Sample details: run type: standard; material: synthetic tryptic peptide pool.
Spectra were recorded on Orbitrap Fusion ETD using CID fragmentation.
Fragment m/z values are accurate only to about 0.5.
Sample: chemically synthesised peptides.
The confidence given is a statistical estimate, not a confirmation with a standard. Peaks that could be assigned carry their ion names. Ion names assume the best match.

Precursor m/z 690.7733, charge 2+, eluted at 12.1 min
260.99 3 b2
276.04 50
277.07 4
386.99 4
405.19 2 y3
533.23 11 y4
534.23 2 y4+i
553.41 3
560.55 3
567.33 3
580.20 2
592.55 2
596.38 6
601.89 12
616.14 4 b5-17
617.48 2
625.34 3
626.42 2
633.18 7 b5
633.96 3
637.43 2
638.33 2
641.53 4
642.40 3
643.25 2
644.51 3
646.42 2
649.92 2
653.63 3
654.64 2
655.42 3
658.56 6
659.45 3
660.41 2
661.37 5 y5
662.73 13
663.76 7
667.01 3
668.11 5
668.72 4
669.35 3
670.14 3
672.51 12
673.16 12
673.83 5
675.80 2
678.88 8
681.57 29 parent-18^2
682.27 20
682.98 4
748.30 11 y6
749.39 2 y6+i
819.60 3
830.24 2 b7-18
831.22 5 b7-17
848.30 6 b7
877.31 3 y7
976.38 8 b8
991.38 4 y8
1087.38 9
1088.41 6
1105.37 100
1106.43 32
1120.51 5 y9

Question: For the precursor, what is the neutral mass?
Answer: It is 1379.532 Da, since (m/z − 1.00728) × 2 gives that value.

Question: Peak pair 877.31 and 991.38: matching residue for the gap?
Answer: Gap 114.07: asparagine (N), residue mass 114.04.

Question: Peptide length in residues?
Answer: 11 residues long.

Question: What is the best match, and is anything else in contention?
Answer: MEENESQKC(cam)EP
Confidence in the match: 0.98

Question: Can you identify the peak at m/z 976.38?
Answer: The signal at m/z 976.38 is annotated b8: the first 8 residues (MEENESQK), charge 1+.